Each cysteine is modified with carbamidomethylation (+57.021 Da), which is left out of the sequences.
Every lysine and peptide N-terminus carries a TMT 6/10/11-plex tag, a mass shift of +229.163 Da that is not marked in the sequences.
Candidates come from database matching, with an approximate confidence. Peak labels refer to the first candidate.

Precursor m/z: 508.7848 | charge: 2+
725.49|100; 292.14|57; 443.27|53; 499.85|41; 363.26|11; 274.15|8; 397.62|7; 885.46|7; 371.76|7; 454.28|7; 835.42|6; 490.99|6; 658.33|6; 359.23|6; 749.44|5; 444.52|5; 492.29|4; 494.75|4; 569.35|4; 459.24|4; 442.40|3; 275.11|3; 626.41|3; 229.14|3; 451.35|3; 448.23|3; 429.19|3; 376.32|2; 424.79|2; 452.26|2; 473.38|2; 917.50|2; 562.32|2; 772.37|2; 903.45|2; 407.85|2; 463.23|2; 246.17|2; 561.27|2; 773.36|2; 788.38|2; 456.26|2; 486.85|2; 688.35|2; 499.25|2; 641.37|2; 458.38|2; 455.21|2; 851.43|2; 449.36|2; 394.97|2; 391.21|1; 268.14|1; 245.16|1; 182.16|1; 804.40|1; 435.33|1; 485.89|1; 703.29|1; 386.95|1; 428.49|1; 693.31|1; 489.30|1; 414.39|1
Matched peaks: 292.14 y_2 +CL, 448.23 y_4 +GV, 658.33 y_6 +PL, 359.23 b_1 +E, 569.35 b_3 +PL, 626.41 b_4 +G, 725.49 b_5 +V, 885.46 b_6 +C, 274.15 y_2-H2O, 499.85 parent-H2O^2+
Suggested sequence: EPLGVCL
Estimated probability: 99%
Mods: only the fixed ones | Chemical formula: C42[13C]4H78N9[15N]O13S | Calculated monoisotopic mass: 1015.5575 Da | Precursor error: -2.4 ppm | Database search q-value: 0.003 | Source protein: 4-trimethylaminobutyraldehyde dehydrogenase (Aldh9a1, Q9JLJ3) | Measured neutral mass: 1015.555 Da | Cleavage: one end was not made by the enzyme

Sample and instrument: Source organism: Rattus norvegicus. The sample: strain: Han Wistar (RjHan:WI); time: 12 weeks on diet; diet: CDAA and CSAA animals mixed in one TMT plex. Proteins were proteolysed with trypsin. The mass spectrometer used was Orbitrap Fusion Lumos, with CID as the fragmentation method. MS2 resolution: low (0.5 m/z tolerance).